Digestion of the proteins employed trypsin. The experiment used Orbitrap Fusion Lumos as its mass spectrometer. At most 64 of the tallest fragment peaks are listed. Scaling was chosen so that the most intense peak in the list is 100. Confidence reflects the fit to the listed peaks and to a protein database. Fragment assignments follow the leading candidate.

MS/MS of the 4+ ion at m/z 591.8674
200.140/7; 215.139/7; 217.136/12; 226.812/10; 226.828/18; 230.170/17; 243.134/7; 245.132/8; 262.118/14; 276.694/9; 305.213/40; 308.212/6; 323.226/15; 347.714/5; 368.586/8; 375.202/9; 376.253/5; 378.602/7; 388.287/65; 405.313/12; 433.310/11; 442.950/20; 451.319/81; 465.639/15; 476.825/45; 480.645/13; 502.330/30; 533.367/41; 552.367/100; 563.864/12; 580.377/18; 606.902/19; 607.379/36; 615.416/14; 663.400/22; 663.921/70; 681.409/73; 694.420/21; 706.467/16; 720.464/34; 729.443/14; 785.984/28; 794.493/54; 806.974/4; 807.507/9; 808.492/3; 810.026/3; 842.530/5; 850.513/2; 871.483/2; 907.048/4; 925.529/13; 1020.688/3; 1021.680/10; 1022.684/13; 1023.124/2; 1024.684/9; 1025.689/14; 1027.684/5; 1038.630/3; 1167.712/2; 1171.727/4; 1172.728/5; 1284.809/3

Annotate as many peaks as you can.
552.367,y2
451.319,y1
681.409,y3
663.921,b6²⁺
794.493,y4
533.367,b4²⁺
305.213,tag ion
720.464,b7²⁺
785.984,b8²⁺
663.400,y3-H2O
694.420,internal K[TMTpro]FN
442.950,b6³⁺
606.902,b5²⁺
580.377,internal K[TMTpro]F
262.118,internal FN
615.416,b3-H2O
480.645,b7³⁺
925.529,y5
217.136,internal LM-CO
433.310,y1-H2O
807.507,internal K[TMTpro]FNL
375.202,internal FNL
245.132,internal LM
215.139,internal LE-CO
243.134,internal LE
308.212,b3-H2O²⁺
842.530,b9²⁺
907.048,b10²⁺

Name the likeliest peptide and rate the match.
1) ISK[TMTpro]K[TMTpro]FNLMLETK[TMTpro]	99%

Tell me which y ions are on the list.
y1, y2, y3, y4 and y5.

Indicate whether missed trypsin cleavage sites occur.
2; cleavage was missed after K3 and K4.